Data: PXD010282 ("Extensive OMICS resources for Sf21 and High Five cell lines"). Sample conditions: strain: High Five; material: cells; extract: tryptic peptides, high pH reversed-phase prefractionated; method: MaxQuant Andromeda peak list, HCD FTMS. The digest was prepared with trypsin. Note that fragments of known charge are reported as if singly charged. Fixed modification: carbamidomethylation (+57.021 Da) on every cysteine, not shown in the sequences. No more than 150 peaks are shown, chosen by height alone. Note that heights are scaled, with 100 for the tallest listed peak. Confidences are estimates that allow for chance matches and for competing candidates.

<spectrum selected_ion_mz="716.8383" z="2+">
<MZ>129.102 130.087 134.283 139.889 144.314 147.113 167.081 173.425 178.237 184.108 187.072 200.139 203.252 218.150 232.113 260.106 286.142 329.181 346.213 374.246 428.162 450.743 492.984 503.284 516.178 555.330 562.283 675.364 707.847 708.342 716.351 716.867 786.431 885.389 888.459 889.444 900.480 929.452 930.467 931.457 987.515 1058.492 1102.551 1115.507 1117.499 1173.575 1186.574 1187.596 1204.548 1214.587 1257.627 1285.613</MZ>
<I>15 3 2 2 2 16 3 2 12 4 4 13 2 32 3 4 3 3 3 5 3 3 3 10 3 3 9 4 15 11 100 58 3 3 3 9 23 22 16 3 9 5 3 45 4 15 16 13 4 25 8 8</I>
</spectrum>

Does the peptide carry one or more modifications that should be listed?
No, nothing to report.

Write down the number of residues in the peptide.
13 residues in total.

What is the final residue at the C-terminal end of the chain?
Lysine, written K.

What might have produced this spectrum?
  QMADSPQLSEQAK	0.99

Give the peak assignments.
129.102 = y1-H2O, 130.087 = y1-NH3, 147.113 = y1, 200.139 = y2-H2O, 218.150 = y2, 232.113 = a2, 260.106 = b2, 329.181 = y3-NH3, 346.213 = y3, 428.162 = b4-H2O, 450.743 = y8++, 516.178 = b5-NH3, 562.283 = y5, 675.364 = y6, 707.847 = p-H2O++, 708.342 = p-H2O++ isotope, 900.480 = y8, 987.515 = y9, 1102.551 = y10, 1173.575 = y11

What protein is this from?
Protein furry isoform X1 (LOC118261721, A0A9R0EGU3, Spodoptera frugiperda), residues 208 to 220 (shared; other genes: 2).

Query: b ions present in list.
b2.

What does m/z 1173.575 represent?
The peak at m/z 1173.575 is assigned to y11, which represents the last 11 residues (ADSPQLSEQAK), charge 1+.